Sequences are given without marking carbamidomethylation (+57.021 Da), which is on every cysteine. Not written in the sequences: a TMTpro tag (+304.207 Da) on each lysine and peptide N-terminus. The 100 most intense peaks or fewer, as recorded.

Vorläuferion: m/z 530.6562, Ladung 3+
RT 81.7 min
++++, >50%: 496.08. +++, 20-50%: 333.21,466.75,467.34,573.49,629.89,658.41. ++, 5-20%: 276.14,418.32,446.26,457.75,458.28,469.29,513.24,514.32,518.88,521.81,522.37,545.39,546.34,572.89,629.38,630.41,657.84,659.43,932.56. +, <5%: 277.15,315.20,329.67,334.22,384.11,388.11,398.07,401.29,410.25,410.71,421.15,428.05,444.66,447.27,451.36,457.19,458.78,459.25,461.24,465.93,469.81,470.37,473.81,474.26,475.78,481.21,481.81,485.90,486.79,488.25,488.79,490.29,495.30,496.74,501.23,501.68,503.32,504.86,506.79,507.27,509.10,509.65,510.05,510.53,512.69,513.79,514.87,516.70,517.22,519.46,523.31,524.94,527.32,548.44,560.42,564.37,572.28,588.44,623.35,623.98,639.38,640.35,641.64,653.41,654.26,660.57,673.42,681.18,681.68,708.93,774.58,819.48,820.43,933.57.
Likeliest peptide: LAGGDTLIVIGTR 0.99
Modified residues: only the fixed ones
Elemental formula: C64[13C]7H125N17[15N]2O21
Theoretical neutral mass: 1588.9473 Da
Error: -0.3 ppm
Matched intensity: 32%
Cleavages seen: 7 of 12
Protein's organism: Streptomyces formicae
Assignments: y2+ = 276.14, y3-H2O+ = 315.20, y3+ = 333.21, b6++ = 410.25, b1+ = 418.32, y4+ = 446.26, y4+ M+1 = 447.27, b7-H2O++ = 457.75, b7++ = 466.75, y5+ = 545.39, b9++ = 572.89, b10++ = 629.38, y6+ = 658.41, y6+ M+1 = 659.43, b6+ = 819.48, b7+ = 932.56

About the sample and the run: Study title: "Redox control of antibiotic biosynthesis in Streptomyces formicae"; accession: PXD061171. Species of origin: Streptomyces formicae. The sample: material: whole-cell biomass; medium: SFM agar; time: 5 days growth. Digested with trypsin. Mass spectrometer Orbitrap Eclipse, fragmentation CID. The fragment scans are low resolution (about ±0.5 m/z).